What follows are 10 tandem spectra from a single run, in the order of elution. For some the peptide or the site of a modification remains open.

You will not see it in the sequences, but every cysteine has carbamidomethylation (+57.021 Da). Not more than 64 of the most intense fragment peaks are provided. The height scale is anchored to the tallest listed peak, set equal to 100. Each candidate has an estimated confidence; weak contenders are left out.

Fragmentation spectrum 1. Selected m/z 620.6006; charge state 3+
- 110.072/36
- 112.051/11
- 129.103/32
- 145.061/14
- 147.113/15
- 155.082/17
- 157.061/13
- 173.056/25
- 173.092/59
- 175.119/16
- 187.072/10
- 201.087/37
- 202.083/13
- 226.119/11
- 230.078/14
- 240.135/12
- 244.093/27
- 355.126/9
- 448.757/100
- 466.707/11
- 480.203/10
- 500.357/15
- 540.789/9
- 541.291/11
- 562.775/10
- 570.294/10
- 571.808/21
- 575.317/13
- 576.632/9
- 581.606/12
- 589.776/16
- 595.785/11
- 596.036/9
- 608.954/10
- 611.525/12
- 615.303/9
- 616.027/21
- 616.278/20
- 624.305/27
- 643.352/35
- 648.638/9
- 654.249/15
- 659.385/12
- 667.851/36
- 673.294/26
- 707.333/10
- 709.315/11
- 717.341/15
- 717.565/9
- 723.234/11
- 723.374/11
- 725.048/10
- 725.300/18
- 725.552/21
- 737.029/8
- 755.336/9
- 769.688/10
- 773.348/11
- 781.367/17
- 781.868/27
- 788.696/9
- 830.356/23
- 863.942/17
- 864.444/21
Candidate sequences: {"AEDGAAPS[+79.9663]PSSET[+79.9663]PKKK": "35%", "AEDGAAPS[+79.9663]PS[+79.9663]SETPKKK": "15%", "AEDGAAPS[+79.9663]PSS[+79.9663]ETPKKK": "15%", "AEDGAAPSPSS[+79.9663]ET[+79.9663]PKKK": "10%", "anything else": "25%"}
Marked peaks (top candidate):
m/z 147.113: y1
m/z 500.357: y4
m/z 673.294: y11++
m/z 830.356: y15++
m/z 201.087: b2
m/z 129.103: y1-H2O
m/z 624.305: y11-H3PO4++
m/z 781.367: y15-H3PO4++
m/z 355.126: b4-H2O
m/z 173.092: a2
m/z 240.135: internal AAP
m/z 244.093: internal DGA
m/z 781.868: y15-H3PO4++ isotope

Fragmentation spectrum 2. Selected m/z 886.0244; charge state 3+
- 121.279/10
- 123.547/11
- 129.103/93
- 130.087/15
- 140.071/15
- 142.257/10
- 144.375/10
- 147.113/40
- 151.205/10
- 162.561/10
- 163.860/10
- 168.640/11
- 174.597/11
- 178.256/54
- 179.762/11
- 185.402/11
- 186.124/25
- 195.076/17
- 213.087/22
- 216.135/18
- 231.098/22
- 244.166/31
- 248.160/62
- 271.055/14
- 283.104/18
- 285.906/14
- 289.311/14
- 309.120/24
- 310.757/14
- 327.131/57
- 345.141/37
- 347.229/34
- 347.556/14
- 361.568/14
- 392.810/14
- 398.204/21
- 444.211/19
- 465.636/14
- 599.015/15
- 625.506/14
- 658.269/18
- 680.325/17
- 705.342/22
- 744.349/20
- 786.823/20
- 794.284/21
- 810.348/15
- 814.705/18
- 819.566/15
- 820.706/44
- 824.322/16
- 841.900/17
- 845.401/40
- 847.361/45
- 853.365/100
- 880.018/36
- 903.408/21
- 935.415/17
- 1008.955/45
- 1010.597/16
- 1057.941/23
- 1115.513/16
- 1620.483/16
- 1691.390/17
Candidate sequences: {"ETNVSKEDT[+79.9663]DQEEKAS[+79.9663]NEDVTK": "80%", "ETNVS[+79.9663]KEDTDQEEKAS[+79.9663]NEDVTK": "20%"}
Marked peaks (top candidate):
m/z 147.113: y1
m/z 248.160: y2
m/z 347.229: y3
m/z 705.342: y6
m/z 786.823: y13++
m/z 231.098: b2
m/z 345.141: b3
m/z 444.211: b4
m/z 903.408: b8
m/z 129.103: y1-H2O
m/z 130.087: y1-NH3
m/z 845.401: y8-H3PO4
m/z 680.325: y12-H3PO4++
m/z 1057.941: y18-H3PO4++
m/z 213.087: b2-H2O
m/z 327.131: b3-H2O
m/z 853.365: p-H3PO4+++
m/z 880.018: p-H2O+++

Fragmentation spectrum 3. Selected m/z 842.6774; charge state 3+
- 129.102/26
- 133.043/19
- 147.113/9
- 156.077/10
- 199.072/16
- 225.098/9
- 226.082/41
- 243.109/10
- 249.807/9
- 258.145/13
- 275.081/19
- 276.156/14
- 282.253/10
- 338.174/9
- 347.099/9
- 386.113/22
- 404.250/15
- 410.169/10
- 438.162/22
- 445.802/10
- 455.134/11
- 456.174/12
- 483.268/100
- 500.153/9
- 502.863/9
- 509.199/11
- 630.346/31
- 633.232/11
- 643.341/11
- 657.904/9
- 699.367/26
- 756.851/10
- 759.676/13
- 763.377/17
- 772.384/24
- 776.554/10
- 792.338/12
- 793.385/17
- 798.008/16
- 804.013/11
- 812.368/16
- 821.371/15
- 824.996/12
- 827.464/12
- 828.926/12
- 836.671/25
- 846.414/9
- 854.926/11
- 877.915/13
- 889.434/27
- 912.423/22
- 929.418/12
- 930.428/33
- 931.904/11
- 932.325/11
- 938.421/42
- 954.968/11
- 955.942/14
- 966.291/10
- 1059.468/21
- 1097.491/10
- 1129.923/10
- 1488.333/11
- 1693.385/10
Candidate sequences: {"ENCNSS[+79.9663]IEENSGTVKS[+79.9663]PEKEK": "90%", "ENCNS[+79.9663]SIEENSGTVKS[+79.9663]PEKEK": "10%"}
Explained intensity: 38%
Marked peaks (top candidate):
m/z 147.113: y1
m/z 276.156: y2
m/z 404.250: y3
m/z 630.346: y5
m/z 756.851: y13++
m/z 821.371: y14++
m/z 877.915: y15++
m/z 129.102: y1-H2O
m/z 258.145: y2-H2O
m/z 699.367: y6-H3PO4
m/z 827.464: y7-H3PO4
m/z 643.341: y12-H3PO4++
m/z 772.384: y14-H3PO4++
m/z 812.368: y14-H2O++
m/z 828.926: y15-H3PO4++
m/z 912.423: y16-H3PO4++
m/z 955.942: y17-H3PO4++
m/z 226.082: b2-H2O
m/z 386.113: b3-H2O
m/z 500.153: b4-H2O
m/z 836.671: p-H2O+++
m/z 133.043: imm(C(cam))

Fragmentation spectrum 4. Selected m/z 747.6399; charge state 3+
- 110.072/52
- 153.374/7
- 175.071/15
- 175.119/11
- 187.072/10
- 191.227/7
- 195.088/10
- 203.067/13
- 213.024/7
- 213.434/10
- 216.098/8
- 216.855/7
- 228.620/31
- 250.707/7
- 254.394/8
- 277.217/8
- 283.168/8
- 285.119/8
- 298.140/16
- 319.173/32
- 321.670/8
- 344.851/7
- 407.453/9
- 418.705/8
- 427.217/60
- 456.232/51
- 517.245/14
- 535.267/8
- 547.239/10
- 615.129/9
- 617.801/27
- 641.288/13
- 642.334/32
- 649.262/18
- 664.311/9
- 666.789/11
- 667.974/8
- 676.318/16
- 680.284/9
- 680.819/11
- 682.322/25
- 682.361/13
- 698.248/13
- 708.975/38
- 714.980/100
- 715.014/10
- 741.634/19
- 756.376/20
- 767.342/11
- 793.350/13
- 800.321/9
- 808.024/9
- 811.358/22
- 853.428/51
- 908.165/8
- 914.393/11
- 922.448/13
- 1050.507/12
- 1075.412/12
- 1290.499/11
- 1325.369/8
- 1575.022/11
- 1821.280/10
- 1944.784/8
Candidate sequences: {"DSLSTHTS[+79.9663]PSQS[+79.9663]PNSVHGSR": "75%", "DSLSTHT[+79.9663]SPSQS[+79.9663]PNSVHGSR": "15%"}
Marked peaks (top candidate):
m/z 175.119: y1
m/z 319.173: y3
m/z 456.232: y4
m/z 228.620: y4++
m/z 642.334: y6
m/z 321.670: y6++
m/z 756.376: y7
m/z 853.428: y8
m/z 427.217: y8++
m/z 666.789: y12++
m/z 680.284: y18+++
m/z 203.067: b2
m/z 641.288: b6
m/z 418.705: y8-NH3++
m/z 922.448: y9-H3PO4
m/z 1050.507: y10-H3PO4
m/z 617.801: y12-H3PO4++
m/z 914.393: y17-H3PO4++
m/z 298.140: b3-H2O
m/z 811.358: b8-H3PO4
m/z 1075.412: b10-H2O
m/z 1290.499: b12-H3PO4
m/z 175.071: a2
m/z 714.980: p-H3PO4+++
m/z 741.634: p-H2O+++
m/z 195.088: internal HG
m/z 216.098: internal SQ
m/z 535.267: internal PNSVH
m/z 110.072: imm(H)

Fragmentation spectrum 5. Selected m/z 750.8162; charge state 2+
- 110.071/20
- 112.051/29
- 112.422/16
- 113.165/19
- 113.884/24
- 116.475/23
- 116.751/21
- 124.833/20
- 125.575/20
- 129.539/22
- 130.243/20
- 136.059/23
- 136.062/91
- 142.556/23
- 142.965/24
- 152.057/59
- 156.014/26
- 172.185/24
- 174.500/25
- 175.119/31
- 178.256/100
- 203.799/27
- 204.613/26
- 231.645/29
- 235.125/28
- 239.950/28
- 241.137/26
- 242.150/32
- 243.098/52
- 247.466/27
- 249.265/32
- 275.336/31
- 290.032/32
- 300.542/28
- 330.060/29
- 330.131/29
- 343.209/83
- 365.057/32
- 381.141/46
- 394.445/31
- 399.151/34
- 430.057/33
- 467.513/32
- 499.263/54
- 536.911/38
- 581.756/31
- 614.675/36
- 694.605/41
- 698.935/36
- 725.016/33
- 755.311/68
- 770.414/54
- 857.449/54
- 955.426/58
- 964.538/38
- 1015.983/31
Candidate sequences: {"[+42.0106]-AESSESLSASS[+79.9663]PAR": "80%", "[+42.0106]-AESSESLSAS[+79.9663]SPAR": "20%"}
Marked peaks (top candidate):
m/z 175.119: y1
m/z 343.209: y3
m/z 755.311: y7
m/z 955.426: y9
m/z 243.098: b2
m/z 330.131: b3
m/z 499.263: y5-H3PO4
m/z 770.414: y8-H3PO4
m/z 857.449: y9-H3PO4
m/z 399.151: b4-H2O

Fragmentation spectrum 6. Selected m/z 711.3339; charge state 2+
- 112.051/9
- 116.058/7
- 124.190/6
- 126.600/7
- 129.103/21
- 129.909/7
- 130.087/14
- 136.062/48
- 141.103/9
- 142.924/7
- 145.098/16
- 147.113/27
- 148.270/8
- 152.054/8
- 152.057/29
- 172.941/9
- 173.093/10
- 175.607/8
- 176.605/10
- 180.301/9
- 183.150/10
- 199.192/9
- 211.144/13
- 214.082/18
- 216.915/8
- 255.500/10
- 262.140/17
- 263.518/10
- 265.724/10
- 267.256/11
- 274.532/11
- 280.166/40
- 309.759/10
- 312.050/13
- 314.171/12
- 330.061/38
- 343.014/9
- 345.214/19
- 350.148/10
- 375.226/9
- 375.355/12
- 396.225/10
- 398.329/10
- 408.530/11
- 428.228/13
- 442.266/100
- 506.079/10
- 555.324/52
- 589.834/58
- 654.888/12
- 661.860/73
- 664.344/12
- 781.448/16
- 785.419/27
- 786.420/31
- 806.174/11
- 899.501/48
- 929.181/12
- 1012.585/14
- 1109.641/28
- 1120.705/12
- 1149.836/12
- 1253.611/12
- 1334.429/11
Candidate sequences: {"TADS[+79.9663]VSPLEPPTK": "50%", "TADSVS[+79.9663]PLEPPTK": "40%"}
Marked peaks (top candidate):
m/z 147.113: y1
m/z 345.214: y3
m/z 442.266: y4
m/z 781.448: y7
m/z 173.093: b2
m/z 129.103: y1-H2O
m/z 130.087: y1-NH3
m/z 145.098: a2

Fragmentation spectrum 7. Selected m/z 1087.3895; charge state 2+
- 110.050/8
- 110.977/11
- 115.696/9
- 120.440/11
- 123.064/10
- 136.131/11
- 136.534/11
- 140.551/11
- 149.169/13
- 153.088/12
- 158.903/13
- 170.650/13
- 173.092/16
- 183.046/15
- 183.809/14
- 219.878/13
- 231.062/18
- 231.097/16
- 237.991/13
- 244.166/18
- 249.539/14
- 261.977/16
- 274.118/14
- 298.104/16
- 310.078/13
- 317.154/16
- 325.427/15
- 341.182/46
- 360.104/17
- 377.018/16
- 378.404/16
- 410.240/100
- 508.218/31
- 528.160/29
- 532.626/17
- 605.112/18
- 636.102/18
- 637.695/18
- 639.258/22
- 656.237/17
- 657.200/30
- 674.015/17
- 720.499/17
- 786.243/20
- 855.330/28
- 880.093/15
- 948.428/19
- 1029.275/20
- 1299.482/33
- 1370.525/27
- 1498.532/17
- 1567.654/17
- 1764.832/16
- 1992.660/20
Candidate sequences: {"EADDDEEADDDVSEMPS[+79.9663]PK": "90%"}
Explained intensity: 38%
Marked peaks:
m/z 244.166: y2
m/z 508.218: y4
m/z 639.258: y5
m/z 855.330: y7
m/z 1299.482: y11
m/z 1370.525: y12
m/z 410.240: y4-H3PO4
m/z 298.104: b3-H2O
m/z 528.160: b5-H2O
m/z 657.200: b6-H2O
m/z 786.243: b7-H2O
m/z 173.092: a2
m/z 360.104: internal DDE

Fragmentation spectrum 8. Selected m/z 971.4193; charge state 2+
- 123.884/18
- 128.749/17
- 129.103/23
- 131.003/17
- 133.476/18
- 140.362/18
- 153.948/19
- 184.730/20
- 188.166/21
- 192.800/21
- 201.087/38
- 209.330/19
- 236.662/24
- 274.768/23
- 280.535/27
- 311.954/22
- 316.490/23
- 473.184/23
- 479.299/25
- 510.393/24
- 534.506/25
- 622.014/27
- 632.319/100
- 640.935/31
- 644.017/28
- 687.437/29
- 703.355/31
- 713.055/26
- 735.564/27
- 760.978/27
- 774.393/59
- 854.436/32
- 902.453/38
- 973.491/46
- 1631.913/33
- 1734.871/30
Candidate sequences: {"AEETS[+79.9663]EELAQAAPLCSR": "60%", "AEET[+79.9663]SEELAQAAPLCSR": "30%"}
Marked peaks (top candidate):
m/z 632.319: y5
m/z 703.355: y6
m/z 774.393: y7
m/z 902.453: y8
m/z 973.491: y9
m/z 201.087: b2

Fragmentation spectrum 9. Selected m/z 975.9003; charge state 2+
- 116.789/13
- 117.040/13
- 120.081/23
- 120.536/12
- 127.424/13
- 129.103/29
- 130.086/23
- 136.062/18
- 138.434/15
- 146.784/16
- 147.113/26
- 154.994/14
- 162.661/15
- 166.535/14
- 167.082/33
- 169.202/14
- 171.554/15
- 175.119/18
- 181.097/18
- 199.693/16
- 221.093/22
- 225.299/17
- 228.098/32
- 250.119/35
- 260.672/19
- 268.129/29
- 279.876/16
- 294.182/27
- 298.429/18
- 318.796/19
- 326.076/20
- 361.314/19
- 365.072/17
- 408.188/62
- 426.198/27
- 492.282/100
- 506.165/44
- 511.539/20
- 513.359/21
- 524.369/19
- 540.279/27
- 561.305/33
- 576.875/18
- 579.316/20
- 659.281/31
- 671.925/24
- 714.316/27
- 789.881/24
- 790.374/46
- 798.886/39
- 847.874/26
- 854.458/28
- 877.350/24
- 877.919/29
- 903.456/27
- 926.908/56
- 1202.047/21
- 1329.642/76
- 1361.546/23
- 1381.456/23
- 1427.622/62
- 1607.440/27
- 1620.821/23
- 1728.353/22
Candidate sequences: {"TGS[+79.9663]PTPSNQLNDS[+79.9663]PTFK": "98%"}
Explained intensity: 46%
Marked peaks:
m/z 147.113: y1
m/z 294.182: y2
m/z 492.282: y4
m/z 659.281: y5
m/z 1427.622: y12
m/z 714.316: y12++
m/z 326.076: b3
m/z 129.103: y1-H2O
m/z 130.086: y1-NH3
m/z 561.305: y5-H3PO4
m/z 790.374: y7-H3PO4
m/z 903.456: y8-H3PO4
m/z 1329.642: y12-H3PO4
m/z 847.874: y15-H3PO4++
m/z 228.098: b3-H3PO4
m/z 426.198: b5-H3PO4
m/z 506.165: b5-H2O
m/z 1361.546: b13-H3PO4
m/z 926.908: p-H3PO4++
m/z 540.279: internal PSNQL
m/z 120.081: imm(F)

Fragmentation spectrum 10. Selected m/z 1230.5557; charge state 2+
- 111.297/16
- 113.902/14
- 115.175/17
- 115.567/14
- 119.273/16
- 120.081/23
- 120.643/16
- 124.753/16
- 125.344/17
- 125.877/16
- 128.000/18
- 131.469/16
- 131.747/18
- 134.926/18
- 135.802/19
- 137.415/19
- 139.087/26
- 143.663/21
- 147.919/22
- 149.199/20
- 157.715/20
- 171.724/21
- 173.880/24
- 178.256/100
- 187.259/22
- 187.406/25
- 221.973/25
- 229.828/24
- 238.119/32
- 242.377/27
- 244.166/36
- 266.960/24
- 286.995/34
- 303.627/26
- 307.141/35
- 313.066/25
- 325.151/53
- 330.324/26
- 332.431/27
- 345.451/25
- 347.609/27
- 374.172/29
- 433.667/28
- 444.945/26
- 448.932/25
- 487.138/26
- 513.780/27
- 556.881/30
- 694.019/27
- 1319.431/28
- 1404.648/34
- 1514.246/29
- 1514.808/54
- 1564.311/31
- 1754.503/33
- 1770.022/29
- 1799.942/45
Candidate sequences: {"S[+79.9663]APSS[+79.9663]APSTPLSTDAPEFLSIPK": "40%", "S[+79.9663]APS[+79.9663]SAPSTPLSTDAPEFLSIPK": "15%", "anything else": "45%"}
Marked peaks (top candidate):
m/z 244.166: y2
m/z 1514.808: y14
m/z 1799.942: y17
m/z 238.119: b3-H3PO4
m/z 325.151: b4-H3PO4
m/z 120.081: imm(F)

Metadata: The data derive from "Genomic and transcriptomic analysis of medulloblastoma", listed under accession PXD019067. Sample organism: Mus musculus. The sample: material: cerebellar neural progenitor cells (primary culture); extract: phosphopeptides. Digest: trypsin. Acquired on LTQ Orbitrap Elite.